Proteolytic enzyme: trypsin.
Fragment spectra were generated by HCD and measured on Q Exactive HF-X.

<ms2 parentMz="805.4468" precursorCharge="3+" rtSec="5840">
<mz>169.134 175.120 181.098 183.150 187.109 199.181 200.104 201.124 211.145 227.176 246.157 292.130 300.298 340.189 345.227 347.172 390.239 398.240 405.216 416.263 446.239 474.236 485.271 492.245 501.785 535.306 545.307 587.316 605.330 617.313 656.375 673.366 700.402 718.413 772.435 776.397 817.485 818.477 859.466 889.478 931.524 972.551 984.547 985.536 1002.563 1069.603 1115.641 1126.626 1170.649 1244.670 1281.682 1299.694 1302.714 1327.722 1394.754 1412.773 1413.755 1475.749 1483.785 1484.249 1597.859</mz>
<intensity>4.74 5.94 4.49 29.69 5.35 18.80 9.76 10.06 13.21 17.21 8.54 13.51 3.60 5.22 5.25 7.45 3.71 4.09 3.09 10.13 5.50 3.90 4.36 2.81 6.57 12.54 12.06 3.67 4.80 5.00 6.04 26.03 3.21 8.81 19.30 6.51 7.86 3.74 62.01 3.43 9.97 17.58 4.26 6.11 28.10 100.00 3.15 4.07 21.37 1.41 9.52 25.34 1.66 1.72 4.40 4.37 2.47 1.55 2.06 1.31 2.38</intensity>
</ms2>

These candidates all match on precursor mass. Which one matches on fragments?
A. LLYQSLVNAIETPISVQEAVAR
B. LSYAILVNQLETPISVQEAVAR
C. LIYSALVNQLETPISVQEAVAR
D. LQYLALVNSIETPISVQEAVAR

LLYQSLVNAIETPISVQEAVAR, option A. How many b and y ions does each candidate match? 23 for A, 18 for B, 19 for C and 18 for D.

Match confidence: 0.99
What each peak is: y1 175.120, PI-CO internal 183.150, SV internal 187.109, a2 199.181, SL internal 201.124, PI internal 211.145, b2 227.176, y2 246.157, YQ internal 292.130, y3 345.227, b3 390.239, LVNA internal 398.240, LYQ internal 405.216, y4 416.263, LYQS internal 492.245, y10²⁺ 535.306, y5 545.307, b5-H2O 587.316, b5 605.330, y6 673.366, b6-H2O 700.402, b6 718.413, y7 772.435, b7 817.485, y8 859.466, b8 931.524, y9 972.551, b9-H2O 984.547, b9-NH3 985.536, b9 1002.563, y10 1069.603, b10 1115.641, y11 1170.649, y12-H2O 1281.682, y12 1299.694, b12-H2O 1327.722, y13 1412.773, y15 1597.859